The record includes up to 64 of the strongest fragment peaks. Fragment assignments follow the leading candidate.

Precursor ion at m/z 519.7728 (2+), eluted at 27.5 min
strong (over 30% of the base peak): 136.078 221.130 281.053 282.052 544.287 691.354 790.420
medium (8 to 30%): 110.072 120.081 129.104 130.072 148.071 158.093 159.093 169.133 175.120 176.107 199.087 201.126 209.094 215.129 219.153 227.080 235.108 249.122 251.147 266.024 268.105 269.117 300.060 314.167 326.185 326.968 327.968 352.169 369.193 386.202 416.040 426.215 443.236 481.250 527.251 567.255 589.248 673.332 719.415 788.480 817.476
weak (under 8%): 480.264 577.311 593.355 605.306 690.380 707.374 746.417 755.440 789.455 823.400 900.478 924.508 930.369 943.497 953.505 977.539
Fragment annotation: 175.12 y1+ +R | 443.24 y4+ +GPN | 544.29 y5+ +T | 691.35 y6+ +F | 790.42 y7+ +V | 249.12 b2+ +TF | 158.09 y1-NH3+ | 369.19 y3-NH3+ | 426.22 y4-NH3+ | 527.25 y5-NH3+ | 673.33 y6-H2O+ | 221.13 a2+ | 120.08 imm F
Candidate sequences:
1. TFVFTGPNR (firm, 99%)
Mods: none
Calculated monoisotopic mass: 1037.5294 Da
Matched intensity: 45%
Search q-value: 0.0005
Neutral mass: 1037.531 Da

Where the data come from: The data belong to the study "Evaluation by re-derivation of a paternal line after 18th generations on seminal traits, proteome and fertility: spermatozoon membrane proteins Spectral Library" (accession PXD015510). Sample source (organism): Oryctolagus cuniculus cuniculus. Recorded for this sample: strain: paternal line R; material: spermatozoa. Digest: trypsin. Instrument used: TripleTOF 5600.